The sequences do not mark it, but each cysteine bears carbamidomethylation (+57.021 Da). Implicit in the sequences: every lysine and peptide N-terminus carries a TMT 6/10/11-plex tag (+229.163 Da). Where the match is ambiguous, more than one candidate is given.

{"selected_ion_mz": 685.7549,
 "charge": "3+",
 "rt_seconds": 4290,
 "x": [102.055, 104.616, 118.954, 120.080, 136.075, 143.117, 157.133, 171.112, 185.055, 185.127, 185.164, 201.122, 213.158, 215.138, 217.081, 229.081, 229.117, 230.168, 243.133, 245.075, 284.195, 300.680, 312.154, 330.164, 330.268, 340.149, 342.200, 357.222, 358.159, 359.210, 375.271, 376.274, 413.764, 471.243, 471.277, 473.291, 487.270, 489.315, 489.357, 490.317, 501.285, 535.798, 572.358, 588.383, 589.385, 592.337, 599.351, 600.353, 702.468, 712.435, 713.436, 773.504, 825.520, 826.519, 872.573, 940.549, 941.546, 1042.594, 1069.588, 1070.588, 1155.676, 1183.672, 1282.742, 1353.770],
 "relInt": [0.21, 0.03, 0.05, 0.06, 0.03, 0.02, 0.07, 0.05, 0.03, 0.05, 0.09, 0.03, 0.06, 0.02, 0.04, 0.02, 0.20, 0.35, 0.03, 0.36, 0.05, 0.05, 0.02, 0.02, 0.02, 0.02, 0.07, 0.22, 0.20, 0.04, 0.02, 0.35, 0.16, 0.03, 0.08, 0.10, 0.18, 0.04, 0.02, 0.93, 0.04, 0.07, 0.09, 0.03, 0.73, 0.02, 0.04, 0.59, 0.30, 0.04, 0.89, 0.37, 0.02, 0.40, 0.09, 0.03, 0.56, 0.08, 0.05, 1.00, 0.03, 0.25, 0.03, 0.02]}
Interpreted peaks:
* 376.274 = y1
* 490.317 = y2
* 589.385 = y3
* 702.468 = y4
* 773.504 = y5
* 872.573 = y6
* 359.210 = b1
* 487.270 = b2
* 600.353 = b3
* 713.436 = b4
* 826.519 = b5
* 941.546 = b6
* 1070.588 = b7
* 1183.672 = b8
* 1282.742 = b9
* 1353.770 = b10
* 473.291 = y2-NH3
* 572.358 = a3
* 1042.594 = a7
* 1155.676 = a8
* 143.117 = internal VA-CO
* 157.133 = internal AL-CO
* 171.112 = internal VA
* 185.127 = internal AL
* 185.164 = internal LV-CO
* 201.122 = internal LD-CO
* 213.158 = internal LV
* 215.138 = internal EL-CO
* 217.081 = internal DE-CO
* 229.117 = internal LD
* 243.133 = internal EL
* 245.075 = internal DE
* 284.195 = internal LVA
* 340.149 = internal LDE-H2O
* 342.200 = internal LLD
* 358.159 = internal LDE
* 471.243 = internal LLDE
* 102.055 = immonium E
* 230.168 = tag ion
Candidate sequences: {"EQLLLDELVALVNK": "99%"}
PTMs: only the fixed ones | Mass error: +1.7 ppm | Bonds covered: 13 of 13 | Protein: EH domain-binding protein 1 (EHBP1, Q8NDI1) | Protein positions: 1175-1188 | Neutral mass: 2054.243 Da | Order not shown by the fragments: none

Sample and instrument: Taxonomy: Homo sapiens. The sample: strain: A549; material: cells; time: 3 days after transfection; medium: DMEM with 10% fetal calf serum; mixed conditions: siControl and siKMT9alpha knock-down, 4 replicates each. Enzyme used for proteolysis: trypsin. These are HCD spectra acquired on Q Exactive.